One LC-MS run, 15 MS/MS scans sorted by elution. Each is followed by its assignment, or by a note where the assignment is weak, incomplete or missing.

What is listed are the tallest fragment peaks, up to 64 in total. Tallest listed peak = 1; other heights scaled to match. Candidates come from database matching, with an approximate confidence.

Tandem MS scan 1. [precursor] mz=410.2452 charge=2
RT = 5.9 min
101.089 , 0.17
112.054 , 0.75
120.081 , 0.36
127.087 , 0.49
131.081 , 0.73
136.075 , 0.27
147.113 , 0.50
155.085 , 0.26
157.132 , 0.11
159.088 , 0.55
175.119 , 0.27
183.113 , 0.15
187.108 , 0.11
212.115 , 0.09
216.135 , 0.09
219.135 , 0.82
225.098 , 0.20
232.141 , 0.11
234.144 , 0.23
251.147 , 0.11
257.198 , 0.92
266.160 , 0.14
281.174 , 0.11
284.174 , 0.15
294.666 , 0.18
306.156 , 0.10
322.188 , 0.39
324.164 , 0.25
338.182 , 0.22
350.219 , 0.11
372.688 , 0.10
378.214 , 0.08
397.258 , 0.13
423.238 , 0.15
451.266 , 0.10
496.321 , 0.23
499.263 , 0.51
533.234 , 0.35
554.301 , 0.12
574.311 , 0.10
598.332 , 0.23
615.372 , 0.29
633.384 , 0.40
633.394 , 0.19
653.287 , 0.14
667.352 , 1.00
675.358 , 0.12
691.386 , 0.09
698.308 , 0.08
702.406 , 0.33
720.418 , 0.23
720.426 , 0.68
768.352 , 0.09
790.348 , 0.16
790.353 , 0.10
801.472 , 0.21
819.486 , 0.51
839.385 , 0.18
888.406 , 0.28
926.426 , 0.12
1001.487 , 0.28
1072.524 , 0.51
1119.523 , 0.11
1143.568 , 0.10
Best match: VSHVIHK (90%)
Explained intensity: 19%
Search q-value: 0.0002
Precursor neutral mass: 818.476 Da
Peak assignments:
147.113 y1
187.108 b2
266.160 y2-18
284.174 y2
306.156 b3-18
324.164 b3
397.258 y3
423.238 b4
496.321 y4
633.384 y5
702.406 y6-18
720.418 y6
819.486 p

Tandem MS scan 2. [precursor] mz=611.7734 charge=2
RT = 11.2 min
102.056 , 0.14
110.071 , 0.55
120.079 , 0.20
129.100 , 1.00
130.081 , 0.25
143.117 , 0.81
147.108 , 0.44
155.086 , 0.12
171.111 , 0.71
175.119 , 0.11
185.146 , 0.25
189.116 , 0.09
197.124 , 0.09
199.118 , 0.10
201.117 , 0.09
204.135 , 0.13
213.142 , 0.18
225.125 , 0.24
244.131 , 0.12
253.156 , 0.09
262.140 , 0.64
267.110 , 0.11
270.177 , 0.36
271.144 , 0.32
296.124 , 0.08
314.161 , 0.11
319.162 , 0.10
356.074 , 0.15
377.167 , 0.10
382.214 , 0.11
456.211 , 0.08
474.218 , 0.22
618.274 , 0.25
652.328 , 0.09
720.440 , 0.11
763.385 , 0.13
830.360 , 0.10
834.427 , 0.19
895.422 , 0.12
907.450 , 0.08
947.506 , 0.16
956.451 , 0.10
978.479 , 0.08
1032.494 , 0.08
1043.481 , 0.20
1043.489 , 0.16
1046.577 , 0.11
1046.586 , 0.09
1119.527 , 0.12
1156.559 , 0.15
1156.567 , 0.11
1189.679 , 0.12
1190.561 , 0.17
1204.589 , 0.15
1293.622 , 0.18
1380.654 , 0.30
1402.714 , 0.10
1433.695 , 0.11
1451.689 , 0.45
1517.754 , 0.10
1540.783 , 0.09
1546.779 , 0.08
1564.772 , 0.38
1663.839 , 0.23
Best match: HEMIFSTDDK (35%)
Precursor neutral mass: 1221.532 Da
Peak assignments:
102.056 imm. E
110.071 imm. H
120.079 imm. F
244.131 y2-18
262.140 y2
267.110 b2
377.167 y3
956.451 y8

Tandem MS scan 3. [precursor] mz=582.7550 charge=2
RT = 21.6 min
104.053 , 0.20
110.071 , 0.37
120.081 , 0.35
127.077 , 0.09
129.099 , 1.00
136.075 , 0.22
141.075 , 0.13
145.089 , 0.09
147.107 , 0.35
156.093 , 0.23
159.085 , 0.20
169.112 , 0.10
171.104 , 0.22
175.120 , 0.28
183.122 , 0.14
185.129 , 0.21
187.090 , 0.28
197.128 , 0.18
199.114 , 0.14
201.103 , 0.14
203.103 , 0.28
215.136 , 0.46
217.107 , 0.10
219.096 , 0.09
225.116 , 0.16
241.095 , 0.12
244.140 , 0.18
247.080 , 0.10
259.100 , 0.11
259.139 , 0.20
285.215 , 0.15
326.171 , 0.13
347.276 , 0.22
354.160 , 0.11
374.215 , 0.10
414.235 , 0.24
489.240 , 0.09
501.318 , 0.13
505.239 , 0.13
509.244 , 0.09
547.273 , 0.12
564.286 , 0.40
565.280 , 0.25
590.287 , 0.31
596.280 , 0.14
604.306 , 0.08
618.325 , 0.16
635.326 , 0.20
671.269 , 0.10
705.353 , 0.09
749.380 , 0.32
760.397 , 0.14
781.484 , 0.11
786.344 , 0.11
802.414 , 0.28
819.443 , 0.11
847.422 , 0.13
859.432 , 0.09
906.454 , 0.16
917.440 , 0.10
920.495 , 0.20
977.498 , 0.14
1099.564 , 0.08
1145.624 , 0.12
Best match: MDDPTVGWDK with an M+1 precursor (90%)
Explained intensity: 7%
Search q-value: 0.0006
Precursor neutral mass: 1163.495 Da (M+1 peak)
Peak assignments:
104.053 imm. M
505.239 y4
604.306 y5
705.353 y6
802.414 y7
917.440 y8

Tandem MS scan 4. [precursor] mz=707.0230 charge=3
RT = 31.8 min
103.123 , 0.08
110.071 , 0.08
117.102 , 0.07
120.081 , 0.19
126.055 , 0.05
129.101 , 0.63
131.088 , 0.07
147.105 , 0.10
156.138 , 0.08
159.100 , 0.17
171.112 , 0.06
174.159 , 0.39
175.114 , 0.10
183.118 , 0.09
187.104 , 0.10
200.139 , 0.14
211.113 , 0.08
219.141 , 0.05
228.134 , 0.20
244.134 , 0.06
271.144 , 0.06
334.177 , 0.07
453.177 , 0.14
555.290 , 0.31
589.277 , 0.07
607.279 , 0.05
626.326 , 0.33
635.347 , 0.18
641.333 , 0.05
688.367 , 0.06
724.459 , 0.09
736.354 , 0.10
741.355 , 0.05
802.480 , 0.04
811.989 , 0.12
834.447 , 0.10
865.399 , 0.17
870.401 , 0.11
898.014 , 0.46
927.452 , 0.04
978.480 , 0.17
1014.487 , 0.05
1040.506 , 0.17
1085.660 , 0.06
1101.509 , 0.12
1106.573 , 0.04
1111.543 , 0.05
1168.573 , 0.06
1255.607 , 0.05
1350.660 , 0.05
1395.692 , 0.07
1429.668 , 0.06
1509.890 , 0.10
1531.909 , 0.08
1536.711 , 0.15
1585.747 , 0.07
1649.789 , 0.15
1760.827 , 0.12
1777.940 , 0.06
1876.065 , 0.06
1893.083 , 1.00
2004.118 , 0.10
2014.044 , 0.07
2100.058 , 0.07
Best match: QVLQLGEDEKLEFYNHR with an M+1 precursor (95%)
Explained intensity: 18%
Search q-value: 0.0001
Precursor neutral mass: 2118.047 Da (M+1 peak)
Peak assignments:
110.071 imm. H
120.081 imm. F
200.139 a2
228.134 b2
736.354 y5
865.399 y6
978.480 y7
1106.573 y8
1536.711 y12
1649.789 y13
1760.827 y14-17

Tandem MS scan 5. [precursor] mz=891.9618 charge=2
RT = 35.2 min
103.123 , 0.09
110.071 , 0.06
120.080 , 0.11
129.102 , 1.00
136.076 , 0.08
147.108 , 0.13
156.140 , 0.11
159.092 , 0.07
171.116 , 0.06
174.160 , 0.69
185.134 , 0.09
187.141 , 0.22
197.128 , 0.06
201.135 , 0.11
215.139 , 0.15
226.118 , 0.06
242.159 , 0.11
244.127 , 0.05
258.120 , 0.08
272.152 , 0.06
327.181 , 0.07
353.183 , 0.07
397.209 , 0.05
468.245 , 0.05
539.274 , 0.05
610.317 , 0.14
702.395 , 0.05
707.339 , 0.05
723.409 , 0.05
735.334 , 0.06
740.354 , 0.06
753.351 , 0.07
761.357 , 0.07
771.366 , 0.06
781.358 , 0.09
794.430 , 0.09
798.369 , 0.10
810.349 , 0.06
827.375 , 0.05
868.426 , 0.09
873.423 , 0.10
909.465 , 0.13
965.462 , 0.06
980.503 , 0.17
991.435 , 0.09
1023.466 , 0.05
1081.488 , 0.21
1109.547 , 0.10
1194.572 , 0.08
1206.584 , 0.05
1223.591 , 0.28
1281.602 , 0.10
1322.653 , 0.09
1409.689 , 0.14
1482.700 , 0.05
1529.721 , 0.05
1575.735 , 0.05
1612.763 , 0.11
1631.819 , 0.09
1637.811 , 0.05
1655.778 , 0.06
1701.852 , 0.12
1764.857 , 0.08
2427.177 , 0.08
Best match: TLGTSVNEADAIAAASYK with an M+1 precursor (90%)
Explained intensity: 41%
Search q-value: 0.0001
Precursor neutral mass: 1781.909 Da (M+1 peak)
Peak assignments:
129.102 y1-18
136.076 imm. Y
187.141 a2
197.128 b2-18
215.139 b2
397.209 y3
468.245 y4
539.274 y5
610.317 y6
723.409 y7
794.430 y8
873.423 b9
909.465 y9
980.503 y10
1109.547 y11
1223.591 y12
1322.653 y13
1409.689 y14

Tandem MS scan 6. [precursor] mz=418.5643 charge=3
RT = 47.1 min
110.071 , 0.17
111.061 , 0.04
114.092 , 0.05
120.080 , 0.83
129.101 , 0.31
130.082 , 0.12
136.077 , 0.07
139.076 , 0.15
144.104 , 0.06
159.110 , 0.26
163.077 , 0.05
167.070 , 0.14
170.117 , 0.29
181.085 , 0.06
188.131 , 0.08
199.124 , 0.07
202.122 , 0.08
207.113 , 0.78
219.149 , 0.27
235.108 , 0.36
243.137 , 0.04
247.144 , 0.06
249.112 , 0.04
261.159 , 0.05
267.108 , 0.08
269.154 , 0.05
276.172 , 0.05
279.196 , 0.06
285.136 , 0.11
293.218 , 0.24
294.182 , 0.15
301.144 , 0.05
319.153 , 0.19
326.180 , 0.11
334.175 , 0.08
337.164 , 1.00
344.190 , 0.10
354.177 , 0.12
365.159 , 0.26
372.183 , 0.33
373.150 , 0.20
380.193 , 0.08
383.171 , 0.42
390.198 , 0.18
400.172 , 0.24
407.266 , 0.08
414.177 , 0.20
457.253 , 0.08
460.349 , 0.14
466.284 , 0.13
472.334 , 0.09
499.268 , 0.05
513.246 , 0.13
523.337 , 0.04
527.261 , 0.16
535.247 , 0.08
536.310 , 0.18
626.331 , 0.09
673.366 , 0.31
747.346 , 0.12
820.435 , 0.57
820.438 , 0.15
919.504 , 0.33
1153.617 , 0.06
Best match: VSFVFHEIFK with an M+1 precursor (99%)
Explained intensity: 34%
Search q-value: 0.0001
Precursor neutral mass: 1252.671 Da (M+1 peak)
Peak assignments:
110.071 imm. H
120.080 imm. F
129.101 y1-18
159.110 a2
276.172 y2-18
294.182 y2
334.175 b3
380.193 internal HEI
407.266 y3
414.177 internal FHE
513.246 internal VFHE
527.261 internal FHEI
536.310 y4
673.366 y5
820.435 y6
919.504 y7
1153.617 y9

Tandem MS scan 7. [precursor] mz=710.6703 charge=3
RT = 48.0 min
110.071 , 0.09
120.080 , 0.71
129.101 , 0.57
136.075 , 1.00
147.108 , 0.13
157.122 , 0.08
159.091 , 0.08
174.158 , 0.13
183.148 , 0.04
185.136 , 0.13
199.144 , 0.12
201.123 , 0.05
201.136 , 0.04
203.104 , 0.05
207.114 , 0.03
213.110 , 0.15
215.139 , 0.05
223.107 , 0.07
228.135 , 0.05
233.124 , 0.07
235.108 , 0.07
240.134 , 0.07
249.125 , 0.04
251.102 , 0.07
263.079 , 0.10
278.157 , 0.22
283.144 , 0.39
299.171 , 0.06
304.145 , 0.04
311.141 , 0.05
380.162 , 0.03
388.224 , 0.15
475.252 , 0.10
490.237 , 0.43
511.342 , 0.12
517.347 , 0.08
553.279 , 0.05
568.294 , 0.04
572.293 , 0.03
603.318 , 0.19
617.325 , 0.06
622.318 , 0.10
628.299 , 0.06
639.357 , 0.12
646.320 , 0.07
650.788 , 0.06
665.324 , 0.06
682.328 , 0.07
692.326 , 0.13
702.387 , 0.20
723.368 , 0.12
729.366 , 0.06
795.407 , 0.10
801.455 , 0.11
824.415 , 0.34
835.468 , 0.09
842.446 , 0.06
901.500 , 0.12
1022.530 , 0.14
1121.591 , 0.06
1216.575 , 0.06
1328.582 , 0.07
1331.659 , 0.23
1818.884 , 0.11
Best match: YFDDEKPNDGFVVLPDMK with an M+1 precursor (90%)
Explained intensity: 44%
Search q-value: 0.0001
Precursor neutral mass: 2128.989 Da (M+1 peak)
Peak assignments:
120.080 imm. F
136.075 imm. Y
199.144 internal VV
278.157 y2
283.144 a2
311.141 b2
490.237 y4
603.318 y5
702.387 y6
801.455 y7
1331.659 y12
1818.884 y16

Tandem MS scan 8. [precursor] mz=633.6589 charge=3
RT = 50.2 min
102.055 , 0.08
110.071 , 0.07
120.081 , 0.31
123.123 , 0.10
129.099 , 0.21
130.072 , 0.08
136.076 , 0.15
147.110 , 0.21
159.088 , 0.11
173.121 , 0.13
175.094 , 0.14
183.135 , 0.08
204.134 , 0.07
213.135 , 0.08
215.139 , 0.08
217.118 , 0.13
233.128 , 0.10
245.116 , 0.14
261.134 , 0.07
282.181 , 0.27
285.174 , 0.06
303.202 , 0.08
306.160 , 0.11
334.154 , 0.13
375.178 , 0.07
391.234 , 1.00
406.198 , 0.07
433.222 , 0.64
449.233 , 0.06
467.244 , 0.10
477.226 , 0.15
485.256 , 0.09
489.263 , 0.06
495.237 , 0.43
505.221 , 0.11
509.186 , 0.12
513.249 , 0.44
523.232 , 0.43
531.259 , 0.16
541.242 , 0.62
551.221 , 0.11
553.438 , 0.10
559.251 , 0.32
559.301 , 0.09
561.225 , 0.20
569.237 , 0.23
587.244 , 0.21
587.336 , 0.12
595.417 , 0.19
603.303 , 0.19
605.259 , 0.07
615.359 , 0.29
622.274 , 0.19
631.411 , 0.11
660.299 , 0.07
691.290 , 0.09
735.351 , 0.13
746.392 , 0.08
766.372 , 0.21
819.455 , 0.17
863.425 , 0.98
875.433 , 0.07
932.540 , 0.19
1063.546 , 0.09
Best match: ISEYEIVSLPYNADVGK with an M+2 precursor (99%)
Explained intensity: 25%
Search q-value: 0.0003
Precursor neutral mass: 1897.955 Da (M+2 peak)
Peak assignments:
102.055 imm. E
136.076 imm. Y
147.110 y1
204.134 y2
303.202 y3
375.178 y7-17^2+
406.198 internal YEI
489.263 y5
509.186 internal SEYE
561.225 internal PYNAD
603.303 y6
622.274 b5
660.299 internal PYNADV
735.351 b6
766.372 y7
863.425 y8
1063.546 y10

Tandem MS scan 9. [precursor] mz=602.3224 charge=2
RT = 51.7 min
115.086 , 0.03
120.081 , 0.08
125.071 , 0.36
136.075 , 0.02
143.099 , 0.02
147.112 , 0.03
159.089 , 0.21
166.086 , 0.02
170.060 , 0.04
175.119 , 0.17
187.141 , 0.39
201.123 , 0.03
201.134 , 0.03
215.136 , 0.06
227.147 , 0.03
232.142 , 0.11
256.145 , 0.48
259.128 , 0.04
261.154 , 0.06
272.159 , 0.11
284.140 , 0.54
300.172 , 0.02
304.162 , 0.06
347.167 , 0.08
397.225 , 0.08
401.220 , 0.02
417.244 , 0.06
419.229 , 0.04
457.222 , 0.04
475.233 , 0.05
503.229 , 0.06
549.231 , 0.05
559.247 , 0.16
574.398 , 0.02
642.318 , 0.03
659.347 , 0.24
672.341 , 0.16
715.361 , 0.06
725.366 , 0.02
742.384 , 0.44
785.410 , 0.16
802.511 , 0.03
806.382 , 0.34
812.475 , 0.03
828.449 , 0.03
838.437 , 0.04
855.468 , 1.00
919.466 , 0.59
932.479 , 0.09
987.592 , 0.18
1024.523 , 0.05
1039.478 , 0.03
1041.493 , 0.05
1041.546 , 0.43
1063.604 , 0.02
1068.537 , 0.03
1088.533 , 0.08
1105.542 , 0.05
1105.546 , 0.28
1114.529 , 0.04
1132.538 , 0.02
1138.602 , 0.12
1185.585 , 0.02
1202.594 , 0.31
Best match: SALFILPDDGR (85%)
Explained intensity: 14%
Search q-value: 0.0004
Precursor neutral mass: 1202.630 Da
Peak assignments:
120.081 imm. F
175.119 y1
232.142 y2
272.159 b3
347.167 y3
401.220 b4-18
419.229 b4
559.247 y5
672.341 y6
785.410 y7
932.479 y8

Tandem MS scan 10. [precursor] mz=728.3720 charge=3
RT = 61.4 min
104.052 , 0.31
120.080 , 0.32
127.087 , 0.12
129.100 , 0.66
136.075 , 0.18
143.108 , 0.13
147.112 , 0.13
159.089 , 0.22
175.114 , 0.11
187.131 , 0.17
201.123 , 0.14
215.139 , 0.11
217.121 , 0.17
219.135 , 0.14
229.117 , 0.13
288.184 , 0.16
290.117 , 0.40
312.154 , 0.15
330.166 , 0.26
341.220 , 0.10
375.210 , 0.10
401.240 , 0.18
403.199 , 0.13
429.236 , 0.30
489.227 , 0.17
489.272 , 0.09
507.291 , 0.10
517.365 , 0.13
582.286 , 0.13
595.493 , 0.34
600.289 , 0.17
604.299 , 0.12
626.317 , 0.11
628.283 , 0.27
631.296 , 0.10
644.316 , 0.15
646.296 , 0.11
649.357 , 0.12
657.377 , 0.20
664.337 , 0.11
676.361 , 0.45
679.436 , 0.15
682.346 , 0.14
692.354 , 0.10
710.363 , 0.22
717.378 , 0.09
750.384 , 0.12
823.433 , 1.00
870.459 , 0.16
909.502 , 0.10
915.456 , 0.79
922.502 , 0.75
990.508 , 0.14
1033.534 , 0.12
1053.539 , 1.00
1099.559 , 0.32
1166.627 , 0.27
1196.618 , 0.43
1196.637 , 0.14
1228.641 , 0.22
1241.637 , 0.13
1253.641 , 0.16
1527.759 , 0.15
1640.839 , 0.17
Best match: VADSGITWVGPPADVIDAVGDK with an M+1 precursor (90%)
Explained intensity: 11%
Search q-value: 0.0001
Precursor neutral mass: 2182.094 Da (M+1 peak)
Peak assignments:
147.112 y1
489.272 y5
604.299 y6
626.317 b7-18
644.316 b7
717.378 y7
1099.559 y11
1196.618 y12
1253.641 y13

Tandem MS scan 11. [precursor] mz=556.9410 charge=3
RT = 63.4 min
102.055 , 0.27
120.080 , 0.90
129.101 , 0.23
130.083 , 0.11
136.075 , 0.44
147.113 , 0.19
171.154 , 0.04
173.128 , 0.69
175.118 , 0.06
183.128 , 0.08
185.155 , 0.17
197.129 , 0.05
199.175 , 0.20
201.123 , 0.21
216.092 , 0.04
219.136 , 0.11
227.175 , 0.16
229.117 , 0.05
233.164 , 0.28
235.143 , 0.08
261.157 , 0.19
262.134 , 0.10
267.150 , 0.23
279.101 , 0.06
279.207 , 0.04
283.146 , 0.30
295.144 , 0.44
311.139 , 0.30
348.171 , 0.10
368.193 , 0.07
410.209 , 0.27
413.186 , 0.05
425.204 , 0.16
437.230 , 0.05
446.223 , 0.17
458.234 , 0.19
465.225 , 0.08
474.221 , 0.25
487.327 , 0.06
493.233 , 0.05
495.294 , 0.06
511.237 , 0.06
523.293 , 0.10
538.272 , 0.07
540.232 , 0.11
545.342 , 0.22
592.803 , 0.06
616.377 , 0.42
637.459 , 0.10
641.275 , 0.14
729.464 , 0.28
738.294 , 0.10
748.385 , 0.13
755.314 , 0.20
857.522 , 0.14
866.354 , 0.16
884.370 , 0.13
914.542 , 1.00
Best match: FYVIFLENTDYDK with an M+2 precursor (99%)
Explained intensity: 35%
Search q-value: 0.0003
Precursor neutral mass: 1667.801 Da (M+2 peak)
Peak assignments:
102.055 imm. E
120.080 imm. F
136.075 imm. Y
147.113 y1
283.146 a2
311.139 b2
410.209 b3
425.204 y3
495.294 a4
523.293 b4
540.232 y4
641.275 y5
738.294 y6-17
755.314 y6
866.354 y7-18
884.370 y7

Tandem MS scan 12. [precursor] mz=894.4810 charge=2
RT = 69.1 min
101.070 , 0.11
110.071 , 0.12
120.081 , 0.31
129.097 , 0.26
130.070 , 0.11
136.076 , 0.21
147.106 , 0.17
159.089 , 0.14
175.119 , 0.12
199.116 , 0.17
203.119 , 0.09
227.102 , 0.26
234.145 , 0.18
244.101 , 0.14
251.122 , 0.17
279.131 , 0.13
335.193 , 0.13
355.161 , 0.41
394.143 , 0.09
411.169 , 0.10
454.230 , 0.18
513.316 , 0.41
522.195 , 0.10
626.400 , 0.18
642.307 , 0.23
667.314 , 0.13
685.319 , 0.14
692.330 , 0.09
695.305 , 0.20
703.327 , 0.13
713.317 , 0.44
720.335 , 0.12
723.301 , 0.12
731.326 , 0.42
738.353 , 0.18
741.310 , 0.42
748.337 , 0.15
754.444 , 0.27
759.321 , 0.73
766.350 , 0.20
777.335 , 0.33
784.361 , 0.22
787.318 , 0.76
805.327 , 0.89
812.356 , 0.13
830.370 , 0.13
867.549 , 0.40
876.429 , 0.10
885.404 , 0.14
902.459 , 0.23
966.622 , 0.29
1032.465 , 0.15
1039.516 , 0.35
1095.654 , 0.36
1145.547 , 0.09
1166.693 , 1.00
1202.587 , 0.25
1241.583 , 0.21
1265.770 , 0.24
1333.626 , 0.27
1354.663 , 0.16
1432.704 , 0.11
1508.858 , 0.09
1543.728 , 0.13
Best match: FMDQVAEVIQLPLQR with an M+1 precursor (99%)
Explained intensity: 28%
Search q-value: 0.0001
Precursor neutral mass: 1786.947 Da (M+1 peak)
Peak assignments:
101.070 imm. Q
120.081 imm. F
175.119 y1
251.122 a2
394.143 b3
513.316 y4
522.195 b4
626.400 y5
754.444 y6
867.549 y7
966.622 y8
1095.654 y9
1166.693 y10
1265.770 y11
1354.663 b12-17
1508.858 y13

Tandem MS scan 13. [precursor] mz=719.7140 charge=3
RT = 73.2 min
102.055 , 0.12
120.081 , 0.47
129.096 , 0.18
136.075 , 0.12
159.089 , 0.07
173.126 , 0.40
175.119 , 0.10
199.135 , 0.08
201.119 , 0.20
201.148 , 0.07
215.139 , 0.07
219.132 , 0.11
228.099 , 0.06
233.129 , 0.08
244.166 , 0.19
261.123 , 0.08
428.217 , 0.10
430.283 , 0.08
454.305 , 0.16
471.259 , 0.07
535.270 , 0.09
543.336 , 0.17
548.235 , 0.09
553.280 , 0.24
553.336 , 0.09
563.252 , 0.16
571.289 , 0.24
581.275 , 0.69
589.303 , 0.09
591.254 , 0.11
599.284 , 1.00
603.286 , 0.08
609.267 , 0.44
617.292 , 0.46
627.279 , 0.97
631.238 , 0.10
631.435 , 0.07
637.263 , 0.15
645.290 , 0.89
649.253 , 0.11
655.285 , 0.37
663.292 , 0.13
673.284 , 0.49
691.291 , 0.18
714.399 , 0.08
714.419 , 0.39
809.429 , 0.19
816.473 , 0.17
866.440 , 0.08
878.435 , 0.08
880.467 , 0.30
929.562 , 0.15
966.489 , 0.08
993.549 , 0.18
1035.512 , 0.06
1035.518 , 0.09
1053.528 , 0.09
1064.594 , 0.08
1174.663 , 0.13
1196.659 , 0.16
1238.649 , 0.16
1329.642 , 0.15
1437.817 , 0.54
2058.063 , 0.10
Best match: KVIDFFSESFEIPYPLPK with an M+1 precursor (80%)
Precursor neutral mass: 2156.120 Da (M+1 peak)
Peak assignments:
102.055 imm. E
120.081 imm. F
136.075 imm. Y
244.166 y2
454.305 y4
714.419 y6
966.489 b8
1035.512 b9-18
1053.528 b9
1329.642 b11

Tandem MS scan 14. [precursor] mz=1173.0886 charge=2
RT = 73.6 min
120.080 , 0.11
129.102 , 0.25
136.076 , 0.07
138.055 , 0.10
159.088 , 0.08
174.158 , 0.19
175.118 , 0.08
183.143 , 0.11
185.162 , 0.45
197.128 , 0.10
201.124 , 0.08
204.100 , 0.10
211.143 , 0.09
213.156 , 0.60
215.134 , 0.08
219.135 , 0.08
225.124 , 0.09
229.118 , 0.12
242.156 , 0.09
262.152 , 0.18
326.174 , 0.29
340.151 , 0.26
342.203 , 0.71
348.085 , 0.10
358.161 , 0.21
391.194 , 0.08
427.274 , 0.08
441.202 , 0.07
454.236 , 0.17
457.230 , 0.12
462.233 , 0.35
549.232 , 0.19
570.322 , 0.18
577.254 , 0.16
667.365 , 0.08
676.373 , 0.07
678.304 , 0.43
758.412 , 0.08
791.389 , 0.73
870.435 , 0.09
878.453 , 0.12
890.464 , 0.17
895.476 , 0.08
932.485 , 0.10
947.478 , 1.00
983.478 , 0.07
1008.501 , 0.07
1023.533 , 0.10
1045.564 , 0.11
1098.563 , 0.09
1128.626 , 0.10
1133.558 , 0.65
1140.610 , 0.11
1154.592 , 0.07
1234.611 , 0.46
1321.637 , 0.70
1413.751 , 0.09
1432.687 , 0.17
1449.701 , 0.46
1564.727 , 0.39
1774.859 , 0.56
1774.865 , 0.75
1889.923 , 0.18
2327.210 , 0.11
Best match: LVEIDPLDQSTWGVLTDAESR with an M+1 precursor (99%)
Explained intensity: 68%
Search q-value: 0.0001
Precursor neutral mass: 2344.163 Da (M+1 peak)
Peak assignments:
175.118 y1
185.162 a2
201.124 internal VE-28
211.143 internal PL
213.156 b2
229.118 internal VE
262.152 y2
340.151 internal EID-18
342.203 b3
358.161 internal EID
391.194 y3
457.230 internal VEID
462.233 y4
570.322 b5
577.254 y5
667.365 b6
678.304 y6
791.389 y7
890.464 y8
895.476 b8
947.478 y9
1023.533 b9
1133.558 y10
1234.611 y11
1321.637 y12
1432.687 y13-17
1449.701 y13
1564.727 y14
1774.859 y16

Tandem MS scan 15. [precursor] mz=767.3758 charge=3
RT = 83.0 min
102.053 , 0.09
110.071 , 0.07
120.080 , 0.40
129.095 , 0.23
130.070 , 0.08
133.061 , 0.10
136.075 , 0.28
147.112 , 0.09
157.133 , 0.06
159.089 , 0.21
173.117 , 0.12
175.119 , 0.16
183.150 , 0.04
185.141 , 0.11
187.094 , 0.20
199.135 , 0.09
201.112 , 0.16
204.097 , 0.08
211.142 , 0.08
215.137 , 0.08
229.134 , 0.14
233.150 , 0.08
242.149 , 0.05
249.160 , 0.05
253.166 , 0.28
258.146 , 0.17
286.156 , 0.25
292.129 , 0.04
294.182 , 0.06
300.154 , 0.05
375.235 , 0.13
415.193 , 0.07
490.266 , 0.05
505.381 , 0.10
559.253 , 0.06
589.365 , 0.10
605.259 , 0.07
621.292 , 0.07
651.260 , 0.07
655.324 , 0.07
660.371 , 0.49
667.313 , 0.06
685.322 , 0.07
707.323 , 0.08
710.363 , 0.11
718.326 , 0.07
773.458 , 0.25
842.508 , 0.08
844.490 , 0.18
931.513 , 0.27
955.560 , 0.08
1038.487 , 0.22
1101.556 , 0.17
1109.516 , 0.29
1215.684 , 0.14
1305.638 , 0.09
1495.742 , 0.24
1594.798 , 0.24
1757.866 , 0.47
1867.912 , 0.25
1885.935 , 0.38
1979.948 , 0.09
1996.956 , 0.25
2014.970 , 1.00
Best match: VWEQYVADDLQSALGLDSLR + a sodium ion in place of a proton (+21.982 Da) (site open) (90%)
Precursor neutral mass: 2299.106 Da
Peak assignments:
136.075 imm. Y
159.089 imm. W
175.119 y1
242.149 internal LQ
286.156 b2
292.129 internal QY
375.235 y3
415.193 b3
490.266 y4
660.371 y6
773.458 y7
844.490 y8
931.513 y9
1495.742 y14
1594.798 y15
1757.866 y16
1867.912 y17-18
1885.935 y17
1996.956 y18-18
2014.970 y18

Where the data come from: Digestion: trypsin.